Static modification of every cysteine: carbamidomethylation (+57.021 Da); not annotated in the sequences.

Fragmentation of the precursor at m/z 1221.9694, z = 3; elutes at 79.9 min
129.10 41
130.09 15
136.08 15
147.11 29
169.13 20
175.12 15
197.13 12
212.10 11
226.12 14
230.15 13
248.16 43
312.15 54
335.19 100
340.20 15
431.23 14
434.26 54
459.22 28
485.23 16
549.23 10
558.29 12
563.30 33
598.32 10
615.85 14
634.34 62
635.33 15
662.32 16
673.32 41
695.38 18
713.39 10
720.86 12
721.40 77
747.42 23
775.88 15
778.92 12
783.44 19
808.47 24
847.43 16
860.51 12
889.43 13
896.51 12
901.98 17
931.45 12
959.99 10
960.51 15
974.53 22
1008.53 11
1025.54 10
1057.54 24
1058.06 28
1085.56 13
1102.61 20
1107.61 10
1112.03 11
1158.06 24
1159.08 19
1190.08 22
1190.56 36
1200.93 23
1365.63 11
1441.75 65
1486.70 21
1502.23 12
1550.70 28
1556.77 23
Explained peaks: 147.11 is y1 +K | 248.16 is y2 +T | 335.19 is y3 +S | 434.26 is y4 +V | 563.30 is y5 +E | 634.34 is y6 +A | 747.42 is y7 +I | 860.51 is y8 +L | 1102.61 is y10 +QN | 615.85 is y11^2+ +K | 721.40 is y13^2+ +PN | 778.92 is y14^2+ +D | 901.98 is y16^2+ +FV | 549.23 is b5 | 662.32 is b6 +L | 847.43 is b8 +GK | 960.51 is b9 +I | 775.88 is b14^2+ | 931.45 is b17^2+ +PVD | 1112.03 is b20^2+ +FVD | 129.10 is y1-18 | 130.09 is y1-17 | 230.15 is y2-18 | 226.12 is b2-18 | 485.23 is b5-64 | 598.32 is b6-64 | 783.44 is b8-64 | 896.51 is b9-64 | 169.13 is int PV-28 | 197.13 is int PV | 212.10 is int PN | 312.15 is int PVD | 340.20 is int PNK | 459.22 is int PVDF | 558.29 is int PVDFV | 673.32 is int PVDFVD | 695.38 is int PNKQNL
Putative peptide: DKGTM(+15.99)LGKIEFEGQPVDFVDPNKQNLIAEVSTK
How sure: secure, 99%
Modified residues: oxidation on M5
Molecular formula: C161H259N41O54S
Calculated mass: 3662.8502 Da
Error: +9.9 ppm
Matched intensity: 64%
Taxon: Homo sapiens
Precursor neutral mass: 3662.886 Da

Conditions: organism=Homo sapiens. Cleavage enzyme: trypsin. Acquired with HCD fragmentation.